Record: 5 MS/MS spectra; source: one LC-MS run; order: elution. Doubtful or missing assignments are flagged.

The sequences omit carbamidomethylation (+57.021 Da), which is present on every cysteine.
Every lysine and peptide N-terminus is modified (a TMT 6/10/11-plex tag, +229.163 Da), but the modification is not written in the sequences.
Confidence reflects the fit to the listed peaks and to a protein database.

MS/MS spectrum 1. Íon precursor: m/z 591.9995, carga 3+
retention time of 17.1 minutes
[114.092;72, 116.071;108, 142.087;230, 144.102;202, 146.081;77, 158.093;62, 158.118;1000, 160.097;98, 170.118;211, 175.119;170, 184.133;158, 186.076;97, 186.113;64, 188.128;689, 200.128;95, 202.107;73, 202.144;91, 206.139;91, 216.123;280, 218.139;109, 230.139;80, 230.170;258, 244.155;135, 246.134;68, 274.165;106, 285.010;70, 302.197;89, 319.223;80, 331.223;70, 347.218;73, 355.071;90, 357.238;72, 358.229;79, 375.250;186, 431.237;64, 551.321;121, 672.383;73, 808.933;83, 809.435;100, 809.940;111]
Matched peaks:
y1 +R 175.119
y3 +QQ 431.237
y3++ 216.123
b1 +Q 358.229
b5++ 551.321
b7++ +LE 672.383
y1-NH3 158.093
cleaved tag 230.170
Matches:
#1 QQEKELEQQR, 0.85

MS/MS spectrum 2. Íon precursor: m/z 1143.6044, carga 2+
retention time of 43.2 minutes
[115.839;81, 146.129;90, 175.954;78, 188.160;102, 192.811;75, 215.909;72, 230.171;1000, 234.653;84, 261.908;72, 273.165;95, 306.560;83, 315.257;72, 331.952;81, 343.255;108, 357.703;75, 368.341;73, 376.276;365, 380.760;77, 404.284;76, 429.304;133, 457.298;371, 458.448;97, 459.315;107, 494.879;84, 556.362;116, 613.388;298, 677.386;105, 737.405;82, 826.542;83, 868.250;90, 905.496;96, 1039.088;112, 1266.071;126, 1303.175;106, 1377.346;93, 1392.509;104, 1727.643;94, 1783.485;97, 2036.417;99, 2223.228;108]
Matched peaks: none
Matches: none found

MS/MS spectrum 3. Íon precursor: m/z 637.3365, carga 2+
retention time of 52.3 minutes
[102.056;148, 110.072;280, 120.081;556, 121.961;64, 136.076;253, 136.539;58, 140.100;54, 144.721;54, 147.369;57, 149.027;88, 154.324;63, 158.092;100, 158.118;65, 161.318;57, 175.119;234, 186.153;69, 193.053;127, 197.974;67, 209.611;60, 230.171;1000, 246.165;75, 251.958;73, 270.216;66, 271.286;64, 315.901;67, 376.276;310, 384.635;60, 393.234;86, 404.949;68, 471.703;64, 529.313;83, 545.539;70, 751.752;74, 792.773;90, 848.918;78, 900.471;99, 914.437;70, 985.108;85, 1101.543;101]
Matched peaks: none
Matches: unidentified

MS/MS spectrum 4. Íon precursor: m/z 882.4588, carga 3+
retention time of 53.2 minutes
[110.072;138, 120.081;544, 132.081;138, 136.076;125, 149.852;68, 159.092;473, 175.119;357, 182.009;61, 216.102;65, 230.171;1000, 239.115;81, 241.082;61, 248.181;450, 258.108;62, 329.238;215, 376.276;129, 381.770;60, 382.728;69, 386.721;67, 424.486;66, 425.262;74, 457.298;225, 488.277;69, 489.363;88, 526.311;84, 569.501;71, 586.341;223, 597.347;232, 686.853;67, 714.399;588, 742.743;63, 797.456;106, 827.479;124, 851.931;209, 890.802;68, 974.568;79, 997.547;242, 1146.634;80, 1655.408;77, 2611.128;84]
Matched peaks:
y1 +R 175.119
y3 +HI 425.262
y4 +T 526.311
y5 +A 597.347
y7 +SL 797.456
b1 +V 329.238
b2 +Q 457.298
b3 +E 586.341
b4 +Q 714.399
b5 +L 827.479
b7-H2O 997.547
int TH 239.115
int QE 258.108
imm. H 110.072
imm. F 120.081
imm. W 159.092
cleaved tag 230.171
Matches:
#1 VQEQLTSFWEENQSLATHIR, 0.99

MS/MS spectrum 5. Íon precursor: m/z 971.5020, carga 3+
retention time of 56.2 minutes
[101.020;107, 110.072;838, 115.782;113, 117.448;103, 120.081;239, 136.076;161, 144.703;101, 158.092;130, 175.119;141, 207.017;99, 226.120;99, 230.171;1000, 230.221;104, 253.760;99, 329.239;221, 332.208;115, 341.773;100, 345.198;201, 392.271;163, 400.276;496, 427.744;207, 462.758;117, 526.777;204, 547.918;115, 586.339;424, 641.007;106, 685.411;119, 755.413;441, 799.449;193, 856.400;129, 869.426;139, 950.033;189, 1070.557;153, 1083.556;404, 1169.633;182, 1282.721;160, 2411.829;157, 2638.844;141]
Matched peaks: none
Matches: not identified

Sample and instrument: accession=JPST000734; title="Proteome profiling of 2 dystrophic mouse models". organism=Mus musculus. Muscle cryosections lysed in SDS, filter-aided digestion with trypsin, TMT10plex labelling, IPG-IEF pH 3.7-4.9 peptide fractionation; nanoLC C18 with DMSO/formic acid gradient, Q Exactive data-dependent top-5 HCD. The sample: strain: C57BL/6 background; material: tibialis anterior muscle; health: mixed: healthy and Duchenne muscular dystrophy models; time: 80 weeks of age; multiplexed genotypes: wild type, mdx, mdx52 (3 mice each); fraction: IEF fraction 70. The peptides result from digestion with trypsin. Recorded with HCD fragmentation (instrument: Q Exactive).